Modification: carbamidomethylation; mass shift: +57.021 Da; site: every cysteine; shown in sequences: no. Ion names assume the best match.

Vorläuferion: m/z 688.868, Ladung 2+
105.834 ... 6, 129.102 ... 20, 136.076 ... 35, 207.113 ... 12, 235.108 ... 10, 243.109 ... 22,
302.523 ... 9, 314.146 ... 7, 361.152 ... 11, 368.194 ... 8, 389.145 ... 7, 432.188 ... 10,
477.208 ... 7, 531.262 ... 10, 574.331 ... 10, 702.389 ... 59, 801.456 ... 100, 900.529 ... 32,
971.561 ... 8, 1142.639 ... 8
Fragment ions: imm(Y) = 136.076, a_2 = 207.113, b_2 = 235.108, int. AGN = 243.109, int. AGNA = 314.146, b_4-17 = 389.145, b_5 = 477.208, y_6 = 574.331, y_8 = 702.389, y_9 = 801.456, y_10 = 900.529, y_11 = 971.561
Sequence: YAGNAVVGAAGTVAR
Reliability: 0.90
Mods: none
Share of listed intensity explained: 79%
Cleavages seen: 6 of 14
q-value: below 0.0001
Observed mass: 1375.721 Da

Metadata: Sampled organism(s): Microbacterium sp. Sample conditions: strain: HG3. Peptides were produced with trypsin as the protease. Acquired on Q Exactive HF.